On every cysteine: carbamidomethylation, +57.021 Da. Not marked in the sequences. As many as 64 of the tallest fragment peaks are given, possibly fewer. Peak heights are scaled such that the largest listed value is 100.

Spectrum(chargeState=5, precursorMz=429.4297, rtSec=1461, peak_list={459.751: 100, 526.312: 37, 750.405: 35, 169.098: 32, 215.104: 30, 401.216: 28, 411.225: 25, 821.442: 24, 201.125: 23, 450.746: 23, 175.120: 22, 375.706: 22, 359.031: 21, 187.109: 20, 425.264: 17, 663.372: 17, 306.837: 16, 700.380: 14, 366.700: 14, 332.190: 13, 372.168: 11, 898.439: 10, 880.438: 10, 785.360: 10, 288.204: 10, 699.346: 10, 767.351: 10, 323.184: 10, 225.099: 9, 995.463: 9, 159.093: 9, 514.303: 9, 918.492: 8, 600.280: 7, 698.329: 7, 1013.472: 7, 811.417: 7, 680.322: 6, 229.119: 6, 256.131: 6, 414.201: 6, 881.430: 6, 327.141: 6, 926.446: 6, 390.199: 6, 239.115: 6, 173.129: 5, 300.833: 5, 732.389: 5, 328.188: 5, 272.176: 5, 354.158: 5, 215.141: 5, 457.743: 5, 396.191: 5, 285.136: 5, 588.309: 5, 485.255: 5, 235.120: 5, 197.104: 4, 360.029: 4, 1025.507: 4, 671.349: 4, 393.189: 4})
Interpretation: VDLSFHPTQSLPASHTHLR, firm
Elemental formula: C95H147N29O28
Theoretical neutral mass: 2142.0970 Da
Precursor error: +7.0 ppm
Matched intensity: 73%
Backbone bonds with an ion: 12 of 18
From protein: Alpha-2-macroglobulin (A2M, F6QAD8)
Position in protein: 570-588
Organism: Equus caballus
Observed mass: 2142.112 Da
Fragment matches:
mz,ion
169.098,int PA
173.129,int LS-CO
175.120,y1+
187.109,a2+
197.104,int SH-CO
201.125,int LS
215.104,b2+
225.099,int SH
229.119,int DL
235.120,int HP
239.115,int HT
256.131,int PAS
285.136,int FH
288.204,y2+
306.837,y8+++
323.184,y5-H2O++
328.188,b3+
332.190,y5++
354.158,int SFH-H2O
366.700,y6-H2O++
372.168,int SFH
375.706,y6++
393.189,int PASH
411.225,y7++
414.201,int PTQS
425.264,y3+
450.746,y8-H2O++
459.751,y8++
485.255,int LSFH
526.312,y4+
663.372,y5+
699.346,b6+
732.389,y6-H2O+
750.405,y6+
821.442,y7+
918.492,y8+
1025.507,b9+

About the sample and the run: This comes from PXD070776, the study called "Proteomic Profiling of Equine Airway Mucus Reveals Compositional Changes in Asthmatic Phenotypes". Sample: Equus caballus. Sample details: material: airway mucus from bronchoalveolar lavage fluid; extract: Alcian Blue precipitated mucus pellet, FASP tryptic digest. Protease: trypsin. Fragment spectra were generated by HCD and measured on Q Exactive HF.